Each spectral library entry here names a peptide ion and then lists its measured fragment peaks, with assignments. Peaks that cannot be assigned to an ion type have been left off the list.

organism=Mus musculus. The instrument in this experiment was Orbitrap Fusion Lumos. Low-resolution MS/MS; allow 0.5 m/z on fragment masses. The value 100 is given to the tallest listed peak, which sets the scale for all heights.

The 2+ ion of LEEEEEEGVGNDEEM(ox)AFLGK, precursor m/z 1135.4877
129.05 (57) <y_1-H2O>
147.07 (27) <y_1>
204.13 (97) <y_2>
215.09 (79) <a_2>
243.09 (100) <b_2>
317.22 (65) <y_3>
372.21 (37) <b_3>
464.14 (34) <y_4>
501.16 (42) <b_4>
535.35 (43) <y_5>
682.24 (28) <y_6>
759.31 (25) <b_6>
1016.50 (24) <a_9>
1169.46 (25) <y_10>
Certainty: 0.99

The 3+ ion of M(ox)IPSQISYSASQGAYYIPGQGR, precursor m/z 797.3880
136.04 (41) <Imm-Y>
175.08 (11) <y_1>
233.15 (45) <a_2>
257.52 (13) <y_5^2+>
261.07 (17) <b_2>
417.23 (8) <y_4>
497.22 (13) <y_5-NH3>
498.27 (6) <y_5-NH3 M+1>
512.91 (10) <y_9^2+>
514.28 (100) <y_5>
515.30 (27) <y_5 M+1>
545.20 (8) <a_5>
573.27 (6) <b_5>
627.31 (28) <y_6>
628.29 (8) <y_6 M+1>
683.98 (6) <b_13^2+>
686.32 (9) <b_6>
687.22 (5) <b_6 M+1>
755.37 (9) <b_7-H2O>
790.38 (29) <y_7>
791.36 (14) <y_7 M+1>
953.45 (28) <y_8>
954.44 (12) <y_8 M+1>
1024.48 (10) <y_9>
1081.58 (21) <y_10>
1082.57 (13) <y_10 M+1>
Certainty: 0.99

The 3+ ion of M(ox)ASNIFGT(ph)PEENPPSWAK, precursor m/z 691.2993
159.02 (43) <Imm-W>
191.10 (51) <a_2>
219.03 (51) <b_2>
343.24 (56) <y_6^2+>
420.10 (53) <b_4>
533.12 (58) <b_5>
577.97 (53) <y_10^2+>
588.27 (100) <y_5>
589.26 (37) <y_5 M+1>
799.39 (61) <y_7>
928.43 (52) <y_8>
Certainty: 0.95

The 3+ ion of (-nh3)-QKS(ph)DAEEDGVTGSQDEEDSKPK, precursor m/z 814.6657
129.09 (87) <y_1-H2O>
240.15 (39) <b_2>
244.17 (100) <y_2>
372.19 (23) <y_3>
424.17 (26) <b_4-H3PO4>
459.23 (45) <y_4>
460.11 (18) <y_4 M+1>
495.12 (29) <b_5-H3PO4>
574.33 (26) <y_5>
576.14 (16) <b_5-NH3>
593.16 (15) <b_5>
601.33 (17) <y_11-H2O^2+>
624.21 (34) <b_6-H3PO4>
661.02 (20) <y_12^2+>
703.28 (29) <y_6>
722.20 (16) <b_6>
753.19 (18) <b_7-H3PO4>
832.34 (27) <y_7>
833.40 (14) <y_7 M+1>
851.23 (18) <b_7>
868.23 (17) <b_8-H3PO4>
925.30 (33) <y_17^2+ or b_9-H3PO4>
947.36 (43) <y_8>
948.32 (28) <y_8 M+1>
966.22 (15) <b_8>
1023.25 (15) <b_9>
1024.30 (27) <b_10-H3PO4>
1075.38 (13) <y_9>
1162.53 (18) <y_10>
1163.43 (12) <y_10 M+1>
1219.47 (40) <y_11>
1220.45 (21) <y_11 M+1>
1320.49 (27) <y_12>
1321.50 (19) <y_12 M+1>
Certainty: 0.99